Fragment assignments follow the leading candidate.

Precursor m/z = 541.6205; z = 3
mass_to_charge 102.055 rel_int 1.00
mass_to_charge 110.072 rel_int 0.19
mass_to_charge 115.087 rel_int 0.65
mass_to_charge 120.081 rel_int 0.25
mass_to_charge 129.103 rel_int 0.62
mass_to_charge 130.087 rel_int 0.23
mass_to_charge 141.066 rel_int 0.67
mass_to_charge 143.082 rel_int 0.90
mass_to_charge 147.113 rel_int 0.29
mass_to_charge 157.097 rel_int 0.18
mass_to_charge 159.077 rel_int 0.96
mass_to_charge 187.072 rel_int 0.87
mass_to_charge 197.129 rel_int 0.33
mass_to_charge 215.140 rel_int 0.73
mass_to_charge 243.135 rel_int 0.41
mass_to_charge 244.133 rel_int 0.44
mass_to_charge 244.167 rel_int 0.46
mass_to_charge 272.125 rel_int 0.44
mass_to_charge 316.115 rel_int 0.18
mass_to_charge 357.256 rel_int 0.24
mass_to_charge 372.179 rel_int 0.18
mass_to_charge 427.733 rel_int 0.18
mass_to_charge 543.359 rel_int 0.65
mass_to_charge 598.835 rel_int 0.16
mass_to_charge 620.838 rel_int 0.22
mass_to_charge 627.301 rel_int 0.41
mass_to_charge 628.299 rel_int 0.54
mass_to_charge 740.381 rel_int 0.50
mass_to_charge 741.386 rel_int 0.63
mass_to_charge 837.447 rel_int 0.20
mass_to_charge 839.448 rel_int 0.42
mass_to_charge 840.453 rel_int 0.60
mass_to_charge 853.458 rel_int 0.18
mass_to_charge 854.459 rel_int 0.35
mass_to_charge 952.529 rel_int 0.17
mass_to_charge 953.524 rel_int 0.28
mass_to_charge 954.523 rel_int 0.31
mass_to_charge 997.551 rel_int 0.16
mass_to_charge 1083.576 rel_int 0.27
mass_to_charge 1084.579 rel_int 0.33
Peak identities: imm(E) at 102.055, imm(H) at 110.072, y1-H2O at 129.103, y1-NH3 at 130.087, y1 at 147.113, a2 at 159.077, b2 at 187.072, b3 at 316.115, y3 at 357.256, y8 at 853.458, y9 at 952.529
Sequence: GEELEIVGHNSTPLK
Certainty: 0.90
Modifications: none
Molecular formula: C70H115N19O25
Mass error: +5.2 ppm
Intensity explained: 29%
Bond coverage: 6 of 14
Taxon: Saccharomyces cerevisiae
Probable co-eluting peptide: AAEIGVSGVVLSNHGGR [z=3] - b2 at 143.082, b3 at 272.125, y6 at 627.301, y7 at 740.381, y8 at 839.448

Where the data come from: Organism(s): Saccharomyces cerevisiae. Sample conditions: material: mitochondria; genotype: wild type; method: Orbitrap Exploris 480, DDA positive mode. Proteolysis was carried out with trypsin. MS/MS fragmentation: HCD.